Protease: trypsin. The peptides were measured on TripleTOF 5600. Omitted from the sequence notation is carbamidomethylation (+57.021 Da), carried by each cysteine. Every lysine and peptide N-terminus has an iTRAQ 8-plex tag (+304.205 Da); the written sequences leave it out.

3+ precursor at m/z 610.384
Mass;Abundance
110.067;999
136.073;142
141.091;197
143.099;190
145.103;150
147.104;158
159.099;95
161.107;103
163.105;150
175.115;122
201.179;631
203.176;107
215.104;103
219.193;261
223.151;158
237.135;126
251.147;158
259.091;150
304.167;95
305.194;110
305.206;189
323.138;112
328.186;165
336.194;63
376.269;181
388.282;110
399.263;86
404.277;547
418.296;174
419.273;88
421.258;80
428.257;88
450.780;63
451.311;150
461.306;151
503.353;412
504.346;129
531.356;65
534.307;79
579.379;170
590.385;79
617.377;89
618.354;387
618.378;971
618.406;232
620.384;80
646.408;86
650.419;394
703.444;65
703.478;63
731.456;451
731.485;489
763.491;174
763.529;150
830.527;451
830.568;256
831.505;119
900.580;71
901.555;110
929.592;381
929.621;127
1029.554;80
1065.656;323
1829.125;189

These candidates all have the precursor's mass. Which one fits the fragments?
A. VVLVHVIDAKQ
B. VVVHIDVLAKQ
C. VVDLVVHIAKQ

Option C, VVDLVVHIAKQ. Looking at matched b and y ions, we get 5 for A, 6 for B and 11 for C.

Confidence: very strong
Marked peaks:
328.186  int. VDL
404.277  b1
421.258  int. VHIA
450.780  y5^2
503.353  b2
579.379  y2
590.385  b8^2
618.378  b3
650.419  y3
731.456  b4
763.491  y4
830.527  b5
929.592  b6